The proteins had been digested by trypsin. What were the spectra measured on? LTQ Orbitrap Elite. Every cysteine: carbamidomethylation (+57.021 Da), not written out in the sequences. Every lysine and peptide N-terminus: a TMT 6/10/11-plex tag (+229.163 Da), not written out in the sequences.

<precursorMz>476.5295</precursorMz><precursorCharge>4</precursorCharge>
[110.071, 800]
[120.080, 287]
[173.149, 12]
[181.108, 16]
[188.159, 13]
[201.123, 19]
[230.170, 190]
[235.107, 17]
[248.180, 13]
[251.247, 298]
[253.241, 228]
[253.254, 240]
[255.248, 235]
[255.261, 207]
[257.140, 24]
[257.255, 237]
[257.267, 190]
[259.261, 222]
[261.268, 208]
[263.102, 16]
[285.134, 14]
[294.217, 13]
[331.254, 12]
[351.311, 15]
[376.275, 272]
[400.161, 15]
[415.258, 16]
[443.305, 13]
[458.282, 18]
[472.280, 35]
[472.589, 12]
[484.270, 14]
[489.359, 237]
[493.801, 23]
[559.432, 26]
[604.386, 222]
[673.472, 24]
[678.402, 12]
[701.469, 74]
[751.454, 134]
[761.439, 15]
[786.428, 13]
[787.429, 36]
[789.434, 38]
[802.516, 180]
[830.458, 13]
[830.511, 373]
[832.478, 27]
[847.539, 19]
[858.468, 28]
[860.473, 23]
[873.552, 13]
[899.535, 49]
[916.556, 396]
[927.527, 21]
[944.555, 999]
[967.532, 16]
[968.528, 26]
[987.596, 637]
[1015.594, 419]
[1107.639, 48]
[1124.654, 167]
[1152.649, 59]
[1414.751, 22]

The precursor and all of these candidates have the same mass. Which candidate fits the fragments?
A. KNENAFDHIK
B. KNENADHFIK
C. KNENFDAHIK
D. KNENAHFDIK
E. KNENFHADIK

D.

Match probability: 99%
Identified fragments:
mz,ion
944.555,b_4
110.071,Imm-H
987.596,a_5
1015.594,b_5
916.556,a_4
830.511,b_3
120.080,Imm-F
376.275,y_1
489.359,y_2
604.386,y_3
230.170,intact tag
802.516,a_3
1124.654,a_6
751.454,y_4
701.469,b_2
1152.649,b_6
559.432,a_1
673.472,a_2
257.140,internal HF-28
1414.751,b_8
927.527,b_4-17
235.107,internal FD-28
263.102,internal FD
400.161,internal HFD
285.134,internal HF
294.217,b_1^2